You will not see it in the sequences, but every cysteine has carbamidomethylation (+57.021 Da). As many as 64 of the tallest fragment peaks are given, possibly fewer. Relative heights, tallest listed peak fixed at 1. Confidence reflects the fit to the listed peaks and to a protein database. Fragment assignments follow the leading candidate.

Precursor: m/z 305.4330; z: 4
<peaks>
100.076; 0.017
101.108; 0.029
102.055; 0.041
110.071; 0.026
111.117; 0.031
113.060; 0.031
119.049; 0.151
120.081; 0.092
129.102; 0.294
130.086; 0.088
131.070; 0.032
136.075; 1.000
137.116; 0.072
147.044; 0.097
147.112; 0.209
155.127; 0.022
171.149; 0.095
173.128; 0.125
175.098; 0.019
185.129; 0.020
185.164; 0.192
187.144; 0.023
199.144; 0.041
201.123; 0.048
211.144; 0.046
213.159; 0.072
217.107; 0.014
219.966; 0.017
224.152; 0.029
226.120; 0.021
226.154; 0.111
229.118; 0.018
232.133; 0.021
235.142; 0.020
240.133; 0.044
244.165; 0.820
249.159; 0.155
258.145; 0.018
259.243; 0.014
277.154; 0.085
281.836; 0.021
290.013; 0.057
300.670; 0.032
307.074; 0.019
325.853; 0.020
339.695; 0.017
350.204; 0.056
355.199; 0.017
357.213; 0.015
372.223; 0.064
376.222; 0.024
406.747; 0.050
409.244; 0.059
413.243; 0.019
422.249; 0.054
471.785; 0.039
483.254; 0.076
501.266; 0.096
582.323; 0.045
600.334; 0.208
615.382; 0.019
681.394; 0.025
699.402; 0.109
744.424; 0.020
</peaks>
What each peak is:
y_1 +K 147.112
y_2 +P 244.165
y_5 +KKD 615.382
y_6 +E 744.424
y_7^2 +V 422.249
y_7^3 281.836
y_8^2 +V 471.785
b_2 +YI 277.154
b_3 +V 376.222
b_8^3 325.853
y_1-H2O 129.102
y_1-NH3 130.086
y_2-H2O 226.154
y_4-H2O^2 235.142
y_7-H2O^2 413.243
a_2 249.159
internal-VV-CO 171.149
internal-IV-CO 185.164
internal-VV 199.144
internal-VE-CO 201.123
internal-IV 213.159
internal-VE 229.118
internal-EK-H2O 240.133
internal-EK 258.145
internal-VEK 357.213
internal-KKD 372.223
internal-EKKD 501.266
immonium K 101.108
immonium E 102.055
immonium Y 136.075
Suggested sequence: YIVVEKKDPK, 99%
Modified residues: none | Molecular formula: C57H95N13O16 | Calculated monoisotopic mass: 1217.7020 Da | Mass error: +0.8 ppm | Species: Homo sapiens | Measured neutral mass: 1217.703 Da | Order taken from the database: Y1-I2, K6-D8

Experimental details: Sample source (organism): Homo sapiens. Experimental condition: material: prostate tissue (FFPE radical prostatectomy); extract: whole cell protein extract, SAX fractionated; method: Super-SILAC spike-in reference, Q Exactive. Protein cleavage by trypsin. Frag. method: HCD.